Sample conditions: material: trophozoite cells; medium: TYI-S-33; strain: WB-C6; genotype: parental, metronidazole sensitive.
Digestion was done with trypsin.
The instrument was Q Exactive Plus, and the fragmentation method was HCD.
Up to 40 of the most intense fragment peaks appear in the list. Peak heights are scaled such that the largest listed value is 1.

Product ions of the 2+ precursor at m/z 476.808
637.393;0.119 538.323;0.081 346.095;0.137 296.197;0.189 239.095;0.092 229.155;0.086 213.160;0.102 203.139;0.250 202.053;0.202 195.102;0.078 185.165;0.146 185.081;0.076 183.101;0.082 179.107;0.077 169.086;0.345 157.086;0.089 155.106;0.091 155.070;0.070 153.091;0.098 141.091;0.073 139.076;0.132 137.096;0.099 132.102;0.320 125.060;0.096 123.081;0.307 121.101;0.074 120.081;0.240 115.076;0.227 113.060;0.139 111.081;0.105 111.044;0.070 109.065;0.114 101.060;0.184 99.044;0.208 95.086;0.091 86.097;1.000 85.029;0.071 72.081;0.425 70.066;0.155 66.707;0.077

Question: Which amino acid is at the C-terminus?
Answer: The residue is leucine or isoleucine (L/I).

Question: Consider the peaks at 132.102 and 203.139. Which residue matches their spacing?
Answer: The two peaks differ by 71.037; this matches alanine (A), residue mass 71.037.

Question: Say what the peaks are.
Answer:
132.102: y1 +L
203.139: y2 +A
213.160: b2 +VL
538.323: b5 +EPV
637.393: b6 +V
185.165: a2
296.197: PVV internal
70.066: imm. P
72.081: imm. V
86.097: imm. L/I

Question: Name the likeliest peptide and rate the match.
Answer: {"VLEPVVIAL": 0.99}